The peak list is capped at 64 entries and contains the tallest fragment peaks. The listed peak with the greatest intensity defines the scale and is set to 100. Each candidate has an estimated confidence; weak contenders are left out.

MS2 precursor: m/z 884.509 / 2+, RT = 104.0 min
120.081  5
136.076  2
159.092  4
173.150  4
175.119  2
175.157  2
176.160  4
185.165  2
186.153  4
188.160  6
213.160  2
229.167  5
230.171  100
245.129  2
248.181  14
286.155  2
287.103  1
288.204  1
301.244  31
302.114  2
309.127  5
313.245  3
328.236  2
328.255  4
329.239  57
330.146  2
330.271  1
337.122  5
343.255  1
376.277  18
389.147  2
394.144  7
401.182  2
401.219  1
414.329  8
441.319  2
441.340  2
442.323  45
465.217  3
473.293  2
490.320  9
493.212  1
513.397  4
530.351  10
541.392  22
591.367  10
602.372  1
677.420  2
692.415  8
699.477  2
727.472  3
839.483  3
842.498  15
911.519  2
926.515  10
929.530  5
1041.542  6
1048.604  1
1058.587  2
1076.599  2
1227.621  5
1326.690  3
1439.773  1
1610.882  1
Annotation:
376.277,y1
490.320,y2
591.367,y3
692.415,y4
839.483,y5
926.515,y6
1041.542,y7
1227.621,y8
1326.690,y9
1439.773,y10
329.239,b1
442.323,b2
541.392,b3
727.472,b4
842.498,b5
929.530,b6
1076.599,b7
473.293,y2-NH3
911.519,b6-H2O
1058.587,b7-H2O
301.244,a1
414.329,a2
513.397,a3
699.477,a4
1048.604,a7
185.165,internal IV-CO
213.160,internal IV
286.155,internal VW
302.114,internal WD
389.147,internal WDS
401.182,internal VWD
120.081,F immonium
159.092,W immonium
230.171,tag ion
Call: [TMT6plex]-VIVWDSFTTNK[TMT6plex], 99%
Modified residues: a TMT 6/10/11-plex tag on the N-terminus and a TMT 6/10/11-plex tag on K11 | Calculated monoisotopic mass: 1766.9973 Da | Share of listed intensity explained: 80% | Cleavages seen: 10 of 10 | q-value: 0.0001 | Protein's organism: Mus musculus | Measured neutral mass: 1767.003 Da | Order not fixed by the main ion series: none

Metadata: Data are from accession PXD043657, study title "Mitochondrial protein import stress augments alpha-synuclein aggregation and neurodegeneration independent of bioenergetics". The sample analysed here came from Mus musculus. Sample details: material: spinal cord, Triton X-100 insoluble fraction; extract: 0.5% Triton X-100 insoluble fraction. Enzymatic digestion was performed using trypsin. The peptides were measured on Orbitrap Fusion Lumos.